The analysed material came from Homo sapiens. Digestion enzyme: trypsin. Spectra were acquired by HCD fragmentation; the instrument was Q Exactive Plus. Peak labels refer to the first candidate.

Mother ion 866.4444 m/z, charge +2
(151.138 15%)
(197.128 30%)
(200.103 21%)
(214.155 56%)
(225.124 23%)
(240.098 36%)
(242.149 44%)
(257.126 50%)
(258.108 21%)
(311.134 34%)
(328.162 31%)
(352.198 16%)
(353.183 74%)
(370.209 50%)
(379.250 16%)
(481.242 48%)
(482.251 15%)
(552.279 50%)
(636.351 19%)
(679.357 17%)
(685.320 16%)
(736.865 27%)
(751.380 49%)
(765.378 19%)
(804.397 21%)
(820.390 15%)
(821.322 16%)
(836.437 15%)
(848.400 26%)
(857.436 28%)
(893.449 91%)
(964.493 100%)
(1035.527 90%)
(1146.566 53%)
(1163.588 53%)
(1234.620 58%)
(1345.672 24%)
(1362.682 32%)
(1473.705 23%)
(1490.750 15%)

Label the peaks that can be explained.
- 151.138: y1
- 379.250: y3
- 636.351: y5
- 836.437: y7
- 893.449: y8
- 964.493: y9
- 1035.527: y10
- 1163.588: y11
- 1234.620: y12
- 1362.682: y13
- 1490.750: y14
- 242.149: b2
- 370.209: b3
- 1146.566: y11-NH3
- 1345.672: y13-NH3
- 1473.705: y14-NH3
- 736.865: y14-H2O++
- 225.124: b2-NH3
- 352.198: b3-H2O
- 353.183: b3-NH3
- 481.242: b4-NH3
- 552.279: b5-NH3
- 679.357: b6-H2O
- 751.380: b7-NH3
- 214.155: a2
- 857.436: parent-H2O++
- 200.103: int(QA)
- 240.098: int(EQ-H2O)
- 257.126: int(QQ)
- 258.108: int(EQ)
- 328.162: int(QQA)

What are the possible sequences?
QLQQAQAAGAEQEVEK(+4.03) - 99%

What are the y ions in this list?
y1, y3, y5, y7, y8, y9, y10, y11, y12, y13 and y14.

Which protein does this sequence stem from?
Flap endonuclease 1 (FEN1, P39748), residues 110 to 125.